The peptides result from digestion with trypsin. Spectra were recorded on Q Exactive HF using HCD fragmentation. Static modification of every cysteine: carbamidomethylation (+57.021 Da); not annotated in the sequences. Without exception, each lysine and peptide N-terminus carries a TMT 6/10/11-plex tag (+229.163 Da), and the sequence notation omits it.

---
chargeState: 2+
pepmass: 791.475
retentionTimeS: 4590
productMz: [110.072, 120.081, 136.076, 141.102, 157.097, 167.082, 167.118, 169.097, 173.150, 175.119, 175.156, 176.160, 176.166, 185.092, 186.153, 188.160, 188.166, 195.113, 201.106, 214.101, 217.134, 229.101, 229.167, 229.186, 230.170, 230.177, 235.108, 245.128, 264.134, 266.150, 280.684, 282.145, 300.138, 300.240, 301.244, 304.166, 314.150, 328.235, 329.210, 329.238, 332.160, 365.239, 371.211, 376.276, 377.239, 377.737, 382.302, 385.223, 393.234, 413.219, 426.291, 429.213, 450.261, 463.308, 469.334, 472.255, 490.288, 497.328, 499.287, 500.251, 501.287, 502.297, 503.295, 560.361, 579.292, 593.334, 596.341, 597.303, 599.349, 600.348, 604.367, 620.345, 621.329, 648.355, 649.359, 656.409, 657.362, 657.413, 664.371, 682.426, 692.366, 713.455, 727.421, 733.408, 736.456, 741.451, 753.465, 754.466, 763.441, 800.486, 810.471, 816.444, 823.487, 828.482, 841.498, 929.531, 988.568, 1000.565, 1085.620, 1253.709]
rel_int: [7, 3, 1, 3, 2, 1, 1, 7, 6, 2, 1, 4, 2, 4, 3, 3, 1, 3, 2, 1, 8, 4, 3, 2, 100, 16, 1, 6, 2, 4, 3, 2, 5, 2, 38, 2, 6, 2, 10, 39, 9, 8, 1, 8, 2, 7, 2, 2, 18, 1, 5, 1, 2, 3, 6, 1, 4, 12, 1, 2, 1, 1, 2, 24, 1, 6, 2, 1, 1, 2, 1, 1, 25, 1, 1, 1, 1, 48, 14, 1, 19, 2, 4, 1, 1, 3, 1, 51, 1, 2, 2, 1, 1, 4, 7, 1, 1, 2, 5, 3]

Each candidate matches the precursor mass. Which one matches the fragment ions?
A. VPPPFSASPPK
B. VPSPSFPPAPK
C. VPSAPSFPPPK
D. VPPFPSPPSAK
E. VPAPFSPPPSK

Select E (VPAPFSPPPSK). The b and y ion matches total 5 for A, 4 for B, 4 for C, 4 for D and 15 for E.

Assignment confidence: secure, 99%
Identified fragments: 230.170 (whole tag), 754.466 (y(5)+), 657.413 (y(4)+), 329.238 (b(1)+), 301.244 (a(1)+), 560.361 (y(3)+), 497.328 (b(3)+), 332.160 (internal PFS), 217.134 (internal PF-CO), 376.276 (y(1)+), 841.498 (y(6)+), 377.737 (y(5)++), 169.097 (internal PA), 245.128 (internal PF), 314.150 (internal PFS-H2O), 469.334 (a(3)+), 1085.620 (y(8)+), 426.291 (b(2)+), 185.092 (internal SP), 828.482 (b(6)+), 266.150 (internal PAP), 463.308 (y(2)+), 120.081 (imm F), 141.102 (internal PA-CO), 195.113 (internal PP), 1253.709 (y(10)+), 741.451 (b(5)+), 157.097 (internal SP-CO), 800.486 (a(6)+), 264.134 (internal SPP-H2O), 282.145 (internal SPP), 500.251 (internal PAPFS), 810.471 (b(6)-H2O+), 713.455 (a(5)+), 429.213 (internal PFSP), 167.118 (internal PP-CO), 736.456 (y(5)-H2O+), 235.108 (internal FS), 988.568 (y(7)+), 167.082 (internal SP-H2O), 413.219 (internal PAPF), 823.487 (y(6)-H2O+), 597.303 (internal PAPFSP)